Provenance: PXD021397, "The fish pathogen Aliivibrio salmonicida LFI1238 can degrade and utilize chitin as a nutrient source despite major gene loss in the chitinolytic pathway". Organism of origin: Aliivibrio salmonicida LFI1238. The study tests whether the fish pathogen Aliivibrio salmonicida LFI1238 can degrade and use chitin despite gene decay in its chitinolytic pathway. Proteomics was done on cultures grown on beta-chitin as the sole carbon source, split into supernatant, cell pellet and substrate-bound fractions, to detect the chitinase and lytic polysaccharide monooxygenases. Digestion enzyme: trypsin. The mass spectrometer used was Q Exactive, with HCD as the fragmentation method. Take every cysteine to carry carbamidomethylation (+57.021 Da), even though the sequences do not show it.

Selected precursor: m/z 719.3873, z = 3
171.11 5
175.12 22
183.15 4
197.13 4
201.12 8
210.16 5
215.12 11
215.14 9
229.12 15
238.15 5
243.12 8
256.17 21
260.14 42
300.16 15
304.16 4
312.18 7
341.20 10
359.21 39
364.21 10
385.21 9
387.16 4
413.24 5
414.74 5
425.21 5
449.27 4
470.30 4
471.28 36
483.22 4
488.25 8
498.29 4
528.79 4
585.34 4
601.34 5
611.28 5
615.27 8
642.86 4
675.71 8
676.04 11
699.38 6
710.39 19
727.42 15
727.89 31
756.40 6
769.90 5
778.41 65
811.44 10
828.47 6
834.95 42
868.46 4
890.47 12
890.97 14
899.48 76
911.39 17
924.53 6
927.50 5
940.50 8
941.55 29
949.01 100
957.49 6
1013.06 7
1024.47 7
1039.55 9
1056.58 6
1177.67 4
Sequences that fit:
1. MKVEITGNNIDITPGIRER - very high
Mods: none; Chemical formula: C91H158N28O30S; Theoretical neutral mass: 2155.1419 Da; Explained intensity: 82%; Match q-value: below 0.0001; From protein: Ribosome-associated inhibitor A (raiA, B6EGD2); Residues whose order the peaks leave open: P14-R17
Ion assignments: y17++ at 949.01; y16++ at 899.48; y14++ at 778.41; b2 at 260.14; y15++ at 834.95; b3 at 359.21; y8++ at 471.28; y13++ at 727.89; y8 at 941.55; y1 at 175.12; y6-NH3 at 710.39; internal VE at 229.12; y6 at 727.42; y16-NH3++ at 890.97; y16-H2O++ at 890.47; y18+++ isotope at 676.04; b3-H2O at 341.20; y7-NH3 at 811.44; y6++ at 364.21; y9-NH3 at 1039.55; internal IT at 215.14; b4 at 488.25; b2-NH3 at 243.12; y17-NH3++ at 940.50; y18+++ at 675.71; internal VE-CO at 201.12; y18++ at 1013.06; y7 at 828.47; y9 at 1056.58; y8-NH3 at 924.53; y12++ at 699.38; internal GI at 171.11; y14-NH3++ at 769.90; y7++ at 414.74; b5 at 601.34; internal IT-H2O at 197.13; y2 at 304.16; y9++ at 528.79; internal TGNN at 387.16; internal KVEI at 470.30; y10++ at 585.34